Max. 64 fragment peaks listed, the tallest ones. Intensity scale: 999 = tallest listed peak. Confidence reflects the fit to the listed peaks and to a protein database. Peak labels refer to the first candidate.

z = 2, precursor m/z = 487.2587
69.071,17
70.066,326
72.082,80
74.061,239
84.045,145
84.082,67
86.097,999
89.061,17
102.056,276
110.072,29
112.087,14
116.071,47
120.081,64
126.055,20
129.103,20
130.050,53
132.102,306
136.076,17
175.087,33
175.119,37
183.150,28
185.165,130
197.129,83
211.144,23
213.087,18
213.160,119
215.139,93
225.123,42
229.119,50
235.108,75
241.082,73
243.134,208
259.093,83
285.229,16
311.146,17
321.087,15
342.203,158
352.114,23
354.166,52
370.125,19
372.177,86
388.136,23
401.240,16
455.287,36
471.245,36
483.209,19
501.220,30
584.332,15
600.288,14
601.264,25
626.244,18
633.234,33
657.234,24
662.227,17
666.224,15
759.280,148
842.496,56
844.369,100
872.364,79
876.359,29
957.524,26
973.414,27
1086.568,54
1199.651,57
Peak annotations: b2+ +EE at 259.09 | b3+ +I at 372.18 | b4+ +V at 471.25 | b5+ +L at 584.33 | y1-H2O+ at 130.05 | y2-H2O+ at 243.13 | b2-H2O+ at 241.08 | b3-H2O+ at 354.17 | a1+ at 102.06 | internal-EIV at 342.20 | internal-EIVL at 455.29 | imm V at 72.08 | imm E-H2O at 84.05 | imm L/I at 86.10
Top hit: EEIVLELE 0.15 / EELVLELE 0.15 / none of these 0.70

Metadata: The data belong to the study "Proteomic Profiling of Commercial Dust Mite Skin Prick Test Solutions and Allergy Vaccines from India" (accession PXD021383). The sample: extract: tryptic digest. Digested with trypsin. Spectra from Q Exactive.